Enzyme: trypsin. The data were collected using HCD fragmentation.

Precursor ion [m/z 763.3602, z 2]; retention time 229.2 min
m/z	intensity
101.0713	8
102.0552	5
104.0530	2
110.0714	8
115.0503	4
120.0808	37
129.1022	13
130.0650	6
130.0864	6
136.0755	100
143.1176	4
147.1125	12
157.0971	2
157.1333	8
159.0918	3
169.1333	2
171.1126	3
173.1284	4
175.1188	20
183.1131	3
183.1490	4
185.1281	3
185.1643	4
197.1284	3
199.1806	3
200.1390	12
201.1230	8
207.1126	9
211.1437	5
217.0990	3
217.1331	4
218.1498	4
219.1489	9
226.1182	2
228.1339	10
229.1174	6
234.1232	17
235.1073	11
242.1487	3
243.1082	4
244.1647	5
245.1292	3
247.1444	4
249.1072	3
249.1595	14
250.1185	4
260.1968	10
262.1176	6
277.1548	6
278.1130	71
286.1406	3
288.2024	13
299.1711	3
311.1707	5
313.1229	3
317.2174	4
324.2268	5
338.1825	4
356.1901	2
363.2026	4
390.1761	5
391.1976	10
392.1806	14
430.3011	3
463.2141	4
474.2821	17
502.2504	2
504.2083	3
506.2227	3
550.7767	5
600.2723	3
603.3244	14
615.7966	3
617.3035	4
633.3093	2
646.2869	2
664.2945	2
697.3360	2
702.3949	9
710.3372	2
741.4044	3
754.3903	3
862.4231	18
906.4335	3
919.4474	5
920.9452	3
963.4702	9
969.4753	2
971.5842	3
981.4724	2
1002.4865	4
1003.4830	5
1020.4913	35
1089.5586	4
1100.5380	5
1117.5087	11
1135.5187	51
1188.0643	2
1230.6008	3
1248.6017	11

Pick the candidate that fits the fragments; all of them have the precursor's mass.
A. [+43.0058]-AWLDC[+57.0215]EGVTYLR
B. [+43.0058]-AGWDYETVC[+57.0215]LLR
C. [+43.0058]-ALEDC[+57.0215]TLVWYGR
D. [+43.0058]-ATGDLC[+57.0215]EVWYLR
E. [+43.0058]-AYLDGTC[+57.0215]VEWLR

E

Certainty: 99%
Fragment annotation: {"136.0755": "Imm-Y", "278.1130": "b_2", "1135.5187": "y_9", "1020.4913": "y_8", "175.1188": "y_1", "862.4231": "y_6", "474.2821": "y_3", "603.3244": "y_4", "249.1595": "YL-CO internal", "392.1806": "YLD internal", "288.2024": "y_2", "1248.6017": "y_10", "1117.5087": "y_9-H2O", "391.1976": "b_3", "963.4702": "y_7", "702.3949": "y_5", "201.1230": "LD-CO internal", "229.1174": "LD internal", "277.1548": "YL internal", "1003.4830": "y_8-H2O isotope", "102.0552": "Imm-E", "1002.4865": "y_8-H2O", "115.0503": "b_1", "363.2026": "a_3", "250.1185": "a_2", "1230.6008": "y_10-H2O", "506.2227": "b_4", "159.0918": "Imm-W", "615.7966": "y_10-H2O^2", "286.1406": "LDG internal", "664.2945": "b_6", "697.3360": "y_11-H2O^2", "646.2869": "b_6-H2O"}